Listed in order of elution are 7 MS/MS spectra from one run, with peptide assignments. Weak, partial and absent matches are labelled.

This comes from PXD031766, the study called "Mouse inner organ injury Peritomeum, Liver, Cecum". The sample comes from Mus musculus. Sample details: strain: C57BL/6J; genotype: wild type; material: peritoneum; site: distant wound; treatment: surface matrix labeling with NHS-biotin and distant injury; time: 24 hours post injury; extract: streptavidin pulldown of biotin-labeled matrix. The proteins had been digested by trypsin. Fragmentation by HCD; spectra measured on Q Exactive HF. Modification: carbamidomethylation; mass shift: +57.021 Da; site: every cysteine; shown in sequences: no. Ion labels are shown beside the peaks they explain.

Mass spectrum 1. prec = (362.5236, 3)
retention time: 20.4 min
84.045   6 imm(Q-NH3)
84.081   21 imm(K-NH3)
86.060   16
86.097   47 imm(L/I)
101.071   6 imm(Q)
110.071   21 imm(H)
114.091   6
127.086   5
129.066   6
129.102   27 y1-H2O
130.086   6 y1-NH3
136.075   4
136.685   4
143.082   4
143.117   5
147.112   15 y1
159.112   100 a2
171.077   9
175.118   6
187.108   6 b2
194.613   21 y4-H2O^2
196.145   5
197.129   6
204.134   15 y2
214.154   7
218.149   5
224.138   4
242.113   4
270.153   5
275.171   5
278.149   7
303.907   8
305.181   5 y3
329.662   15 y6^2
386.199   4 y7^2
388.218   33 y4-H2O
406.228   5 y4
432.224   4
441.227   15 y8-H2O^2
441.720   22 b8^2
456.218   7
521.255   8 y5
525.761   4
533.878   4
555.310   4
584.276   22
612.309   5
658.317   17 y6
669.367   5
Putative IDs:
1) SVQIHDTTGK (secure, 99%)

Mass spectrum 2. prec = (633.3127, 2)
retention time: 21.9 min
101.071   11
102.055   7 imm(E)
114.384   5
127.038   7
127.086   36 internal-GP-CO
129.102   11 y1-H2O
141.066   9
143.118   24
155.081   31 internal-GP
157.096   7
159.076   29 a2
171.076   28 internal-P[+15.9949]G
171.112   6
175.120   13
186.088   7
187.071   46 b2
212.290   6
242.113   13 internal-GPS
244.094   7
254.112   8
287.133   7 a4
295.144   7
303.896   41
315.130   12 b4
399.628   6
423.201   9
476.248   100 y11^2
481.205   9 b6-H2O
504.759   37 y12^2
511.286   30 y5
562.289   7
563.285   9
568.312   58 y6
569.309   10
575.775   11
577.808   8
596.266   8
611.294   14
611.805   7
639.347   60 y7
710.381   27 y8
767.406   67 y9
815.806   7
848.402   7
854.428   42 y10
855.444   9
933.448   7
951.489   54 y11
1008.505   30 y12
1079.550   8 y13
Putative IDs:
1) GEAGPSGAAGPP[+15.9949]GPK (favoured, 65%)
2) other (outside chance, 35%)

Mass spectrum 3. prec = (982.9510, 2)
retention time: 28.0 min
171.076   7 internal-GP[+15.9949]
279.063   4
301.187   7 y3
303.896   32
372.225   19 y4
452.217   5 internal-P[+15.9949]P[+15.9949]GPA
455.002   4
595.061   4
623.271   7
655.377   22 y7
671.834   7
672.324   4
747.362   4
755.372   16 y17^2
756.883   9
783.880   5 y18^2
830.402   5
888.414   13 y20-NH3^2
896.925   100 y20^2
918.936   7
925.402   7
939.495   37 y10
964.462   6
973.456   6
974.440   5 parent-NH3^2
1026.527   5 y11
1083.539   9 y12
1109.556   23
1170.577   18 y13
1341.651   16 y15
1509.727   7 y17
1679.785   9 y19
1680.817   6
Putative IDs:
1) DGP[+15.9949]P[+15.9949]GPAGNSGSP[+15.9949]GNP[+15.9949]GIAGPK (favoured, 75%)
2) other (outside chance, 25%)

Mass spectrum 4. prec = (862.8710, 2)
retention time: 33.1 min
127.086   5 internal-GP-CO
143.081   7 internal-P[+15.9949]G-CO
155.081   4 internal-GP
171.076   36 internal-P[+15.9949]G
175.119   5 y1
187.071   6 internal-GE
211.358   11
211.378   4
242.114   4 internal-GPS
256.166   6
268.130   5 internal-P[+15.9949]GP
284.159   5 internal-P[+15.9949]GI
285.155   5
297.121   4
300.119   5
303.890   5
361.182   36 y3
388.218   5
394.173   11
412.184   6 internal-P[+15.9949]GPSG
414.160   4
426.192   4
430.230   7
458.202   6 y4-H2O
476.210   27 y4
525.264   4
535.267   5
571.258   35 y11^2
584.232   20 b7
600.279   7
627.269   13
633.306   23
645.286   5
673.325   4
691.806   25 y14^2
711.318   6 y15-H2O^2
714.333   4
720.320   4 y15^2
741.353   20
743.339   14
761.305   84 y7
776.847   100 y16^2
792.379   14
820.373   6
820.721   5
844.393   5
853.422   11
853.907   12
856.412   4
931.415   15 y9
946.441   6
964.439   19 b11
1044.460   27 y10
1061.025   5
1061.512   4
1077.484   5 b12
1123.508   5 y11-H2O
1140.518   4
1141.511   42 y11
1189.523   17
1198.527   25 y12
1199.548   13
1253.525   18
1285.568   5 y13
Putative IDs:
1) GDP[+15.9949]GPSGPP[+15.9949]GIP[+15.9949]GDDGER (favoured, 75%)
2) other (outside chance, 25%)

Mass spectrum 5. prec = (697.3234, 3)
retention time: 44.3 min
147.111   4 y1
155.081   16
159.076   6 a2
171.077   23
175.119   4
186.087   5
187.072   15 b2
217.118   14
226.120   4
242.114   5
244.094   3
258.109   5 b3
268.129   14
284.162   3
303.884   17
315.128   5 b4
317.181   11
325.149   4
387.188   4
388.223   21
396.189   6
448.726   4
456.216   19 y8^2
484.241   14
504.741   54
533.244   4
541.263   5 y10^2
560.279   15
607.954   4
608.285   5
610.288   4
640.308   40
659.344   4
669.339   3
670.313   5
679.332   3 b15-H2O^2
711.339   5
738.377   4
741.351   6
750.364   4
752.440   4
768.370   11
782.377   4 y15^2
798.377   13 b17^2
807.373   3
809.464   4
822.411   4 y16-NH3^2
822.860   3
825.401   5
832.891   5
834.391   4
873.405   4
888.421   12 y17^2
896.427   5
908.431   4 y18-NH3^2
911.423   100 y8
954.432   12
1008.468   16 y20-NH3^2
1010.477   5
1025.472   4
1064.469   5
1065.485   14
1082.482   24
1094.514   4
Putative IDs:
1) GEAGDPGRPGDLGPVGYQGM[+31.9898]K (outside chance, 25%)
2) other (favoured, 75%)

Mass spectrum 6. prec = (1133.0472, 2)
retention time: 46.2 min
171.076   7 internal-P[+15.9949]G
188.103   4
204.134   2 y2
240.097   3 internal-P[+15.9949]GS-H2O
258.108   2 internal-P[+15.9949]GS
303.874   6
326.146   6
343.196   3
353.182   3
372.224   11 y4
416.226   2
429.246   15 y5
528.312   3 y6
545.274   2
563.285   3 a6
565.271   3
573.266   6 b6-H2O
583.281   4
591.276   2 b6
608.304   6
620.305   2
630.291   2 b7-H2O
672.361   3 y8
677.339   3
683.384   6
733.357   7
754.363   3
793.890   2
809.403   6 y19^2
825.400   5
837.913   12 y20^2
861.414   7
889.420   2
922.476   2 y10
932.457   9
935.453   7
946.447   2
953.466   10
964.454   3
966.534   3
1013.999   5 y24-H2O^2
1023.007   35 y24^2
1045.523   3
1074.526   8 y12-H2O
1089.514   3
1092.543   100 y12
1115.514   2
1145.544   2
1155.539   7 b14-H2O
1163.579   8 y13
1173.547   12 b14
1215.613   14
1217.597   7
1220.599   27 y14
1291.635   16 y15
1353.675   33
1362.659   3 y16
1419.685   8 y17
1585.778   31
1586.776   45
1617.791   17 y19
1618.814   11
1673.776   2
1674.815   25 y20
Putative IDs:
1) GYP[+15.9949]GSIGPTGAAGAP[+15.9949]GP[+15.9949]HGSVGPAGK (uncertain, 55%)
2) GYP[+15.9949]GSIGPTGAAGAP[+15.9949]GPH[+15.9949]GSVGPAGK (outside chance, 15%)
3) other (outside chance, 30%)

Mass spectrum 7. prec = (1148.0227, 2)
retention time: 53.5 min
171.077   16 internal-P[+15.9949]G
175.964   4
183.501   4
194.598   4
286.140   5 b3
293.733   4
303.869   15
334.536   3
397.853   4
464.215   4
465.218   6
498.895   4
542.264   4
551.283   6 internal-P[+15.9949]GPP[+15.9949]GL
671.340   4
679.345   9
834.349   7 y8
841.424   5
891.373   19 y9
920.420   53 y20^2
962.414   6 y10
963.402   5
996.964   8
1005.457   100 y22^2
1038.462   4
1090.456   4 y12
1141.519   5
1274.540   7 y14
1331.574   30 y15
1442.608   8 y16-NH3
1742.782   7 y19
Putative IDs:
1) DGIP[+15.9949]GPP[+15.9949]GLQGPSGAAGP[+15.9949]SGEEGDK (uncertain, 40%)
2) other (uncertain, 60%)